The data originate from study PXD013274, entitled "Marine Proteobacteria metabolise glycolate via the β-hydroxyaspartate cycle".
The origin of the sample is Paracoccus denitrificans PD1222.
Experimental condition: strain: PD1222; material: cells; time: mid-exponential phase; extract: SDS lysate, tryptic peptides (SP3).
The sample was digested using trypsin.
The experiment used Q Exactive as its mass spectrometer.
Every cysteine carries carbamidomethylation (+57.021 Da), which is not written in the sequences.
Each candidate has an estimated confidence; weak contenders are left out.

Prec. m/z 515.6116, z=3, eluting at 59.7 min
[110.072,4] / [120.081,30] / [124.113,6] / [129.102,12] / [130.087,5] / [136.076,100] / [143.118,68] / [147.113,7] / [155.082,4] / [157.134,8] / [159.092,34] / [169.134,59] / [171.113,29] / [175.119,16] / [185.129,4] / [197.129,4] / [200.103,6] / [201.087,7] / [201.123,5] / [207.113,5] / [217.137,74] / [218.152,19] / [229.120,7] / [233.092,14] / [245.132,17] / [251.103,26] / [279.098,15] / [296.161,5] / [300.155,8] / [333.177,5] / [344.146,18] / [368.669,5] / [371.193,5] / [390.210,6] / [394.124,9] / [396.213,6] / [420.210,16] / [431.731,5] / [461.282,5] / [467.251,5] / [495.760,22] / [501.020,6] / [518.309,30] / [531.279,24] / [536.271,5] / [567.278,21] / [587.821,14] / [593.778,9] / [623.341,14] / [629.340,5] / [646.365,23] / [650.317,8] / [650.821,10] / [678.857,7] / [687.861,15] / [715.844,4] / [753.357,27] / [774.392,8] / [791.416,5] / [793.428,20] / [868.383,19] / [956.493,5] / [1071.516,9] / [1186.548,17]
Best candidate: GIEALAGAAPSEFRR - near certain
PTMs: none
Monoisotopic mass: 1543.8107 Da
Share of listed intensity explained: 28%
Backbone bonds with an ion: 9 of 14
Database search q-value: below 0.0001
Neutral mass: 1543.813 Da
Residues whose order the peaks leave open: G1-I2, P10-R14
Labelled peaks: 143.118 is a2; 120.081 is imm F; 171.113 is b2; 531.279 is y10^2; 495.760 is y9^2; 175.119 is y1; 687.861 is y13^2; 623.341 is y12^2; 587.821 is y11^2; 300.155 is b3; 774.392 is y6-NH3; 678.857 is y13-H2O^2; 200.103 is AGA internal; 396.213 is y6^2; 431.731 is y7^2; 467.251 is y8^2; 371.193 is b4; 791.416 is y6
Likely also present: IMIDDYFQGGTRK [z=3] - 147.113 is y1; 245.132 is b2; 461.282 is y4; 518.309 is y5; 646.365 is y6; 793.428 is y7; 956.493 is y8; 1071.516 is y9; 1186.548 is y10